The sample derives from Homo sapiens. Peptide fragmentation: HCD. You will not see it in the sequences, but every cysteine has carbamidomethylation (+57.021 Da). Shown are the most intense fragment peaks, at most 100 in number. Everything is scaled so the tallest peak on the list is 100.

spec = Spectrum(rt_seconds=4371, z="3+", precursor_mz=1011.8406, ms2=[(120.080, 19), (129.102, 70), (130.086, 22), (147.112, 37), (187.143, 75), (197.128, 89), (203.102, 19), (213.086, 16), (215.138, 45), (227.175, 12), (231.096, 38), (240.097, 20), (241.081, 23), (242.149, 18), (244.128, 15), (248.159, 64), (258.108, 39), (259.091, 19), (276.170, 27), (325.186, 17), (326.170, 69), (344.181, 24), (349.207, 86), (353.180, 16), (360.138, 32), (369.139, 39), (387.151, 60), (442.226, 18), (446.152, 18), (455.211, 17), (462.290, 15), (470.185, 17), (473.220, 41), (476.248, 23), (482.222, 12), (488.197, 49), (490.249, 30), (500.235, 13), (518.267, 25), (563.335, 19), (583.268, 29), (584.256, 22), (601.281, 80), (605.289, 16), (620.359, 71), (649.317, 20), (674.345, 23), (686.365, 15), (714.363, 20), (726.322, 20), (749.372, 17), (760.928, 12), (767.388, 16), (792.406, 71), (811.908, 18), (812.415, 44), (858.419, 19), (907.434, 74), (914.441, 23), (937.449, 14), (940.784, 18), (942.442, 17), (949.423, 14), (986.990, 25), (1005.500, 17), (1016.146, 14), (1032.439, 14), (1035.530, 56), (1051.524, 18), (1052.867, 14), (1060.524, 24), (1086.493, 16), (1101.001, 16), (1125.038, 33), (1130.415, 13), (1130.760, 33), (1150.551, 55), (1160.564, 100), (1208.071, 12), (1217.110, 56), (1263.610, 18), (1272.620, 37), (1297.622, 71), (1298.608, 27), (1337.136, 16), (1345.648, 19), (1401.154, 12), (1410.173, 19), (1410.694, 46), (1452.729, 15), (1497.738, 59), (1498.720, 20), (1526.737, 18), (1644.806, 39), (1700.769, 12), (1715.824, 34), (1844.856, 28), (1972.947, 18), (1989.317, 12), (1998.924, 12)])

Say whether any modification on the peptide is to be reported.
Nope.

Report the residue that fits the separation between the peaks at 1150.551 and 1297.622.
Here the gap is 147.071, a match for phenylalanine (F) with its residue mass of 147.068.

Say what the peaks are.
* 147.112 = y1
* 248.159 = y2
* 349.207 = y3
* 462.290 = y4
* 563.335 = y5
* 620.359 = y6
* 792.406 = y8
* 907.434 = y9
* 1035.530 = y10
* 518.267 = y10^2+
* 1150.551 = y11
* 1297.622 = y12
* 649.317 = y12^2+
* 1410.694 = y13
* 1497.738 = y14
* 749.372 = y14^2+
* 1644.806 = y15
* 1715.824 = y16
* 858.419 = y16^2+
* 1844.856 = y17
* 986.990 = y18^2+
* 1060.524 = y19^2+
* 1125.038 = y20^2+
* 1160.564 = y21^2+
* 1217.110 = y22^2+
* 1345.648 = y24^2+
* 1410.173 = y25^2+
* 215.138 = b2
* 344.181 = b3
* 473.220 = b4
* 601.281 = b5
* 714.363 = b6
* 914.441 = b8
* 129.102 = y1-H2O
* 130.086 = y1-NH3
* 1051.524 = y19-H2O^2+
* 1272.620 = y23-NH3^2+
* 1337.136 = y24-NH3^2+
* 1401.154 = y25-H2O^2+
* 197.128 = b2-H2O
* 326.170 = b3-H2O
* 455.211 = b4-H2O
* 583.268 = b5-H2O
* 584.256 = b5-NH3
* 767.388 = b7-H2O
* 187.143 = a2
* 686.365 = a6
* 203.102 = internal TT
* 213.086 = internal TE-H2O
* 231.096 = internal TE
* 240.097 = internal EQ-H2O
* 241.081 = internal EE-H2O
* 242.149 = internal QI
* 244.128 = internal DK
* 258.108 = internal EQ
* 259.091 = internal EE
* 276.170 = internal FK
* 360.138 = internal TEE
* 369.139 = internal EEQ-H2O
* 387.151 = internal EEQ
* 442.226 = internal EQIA
* 476.248 = internal AEFK
* 488.197 = internal TEEQ
* 500.235 = internal EEQI
* 120.080 = immonium F

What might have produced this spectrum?
1. LTEEQIAEFKEAFSLFDKDGDGTITTK, probability 99%